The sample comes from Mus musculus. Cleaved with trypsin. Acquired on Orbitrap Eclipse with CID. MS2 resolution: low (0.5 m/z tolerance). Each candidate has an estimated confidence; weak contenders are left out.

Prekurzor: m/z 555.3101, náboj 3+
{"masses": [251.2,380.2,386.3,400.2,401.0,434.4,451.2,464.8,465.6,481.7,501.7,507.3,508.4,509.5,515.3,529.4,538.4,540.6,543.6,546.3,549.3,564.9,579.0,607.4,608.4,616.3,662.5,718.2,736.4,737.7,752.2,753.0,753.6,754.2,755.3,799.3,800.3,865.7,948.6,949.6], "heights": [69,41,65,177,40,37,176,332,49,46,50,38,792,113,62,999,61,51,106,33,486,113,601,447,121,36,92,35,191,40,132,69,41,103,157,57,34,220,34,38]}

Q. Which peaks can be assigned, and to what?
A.
y(1) 451.2
y(2) 508.4
y(3) 607.4
y(4) 736.4
y(5) 865.7
y(6)++ 501.7
b(3) 662.5
b(4) 799.3
b(4)++ 400.2
b(5)++ 464.8
b(6)++ 529.4
b(7)++ 579.0
y(2) isotope 509.5
y(3) isotope 608.4
b(4) isotope 800.3

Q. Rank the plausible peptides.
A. (tmtpro)-EDLHEEVGK(tmtpro) (99%)

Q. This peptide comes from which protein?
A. High mobility group nucleosome-binding domain-containing protein 5 (Hmgn5, Q9JL35), residues 246 to 254.

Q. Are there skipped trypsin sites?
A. None present.

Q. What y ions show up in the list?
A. y1, y2, y3, y4, y5 and y6.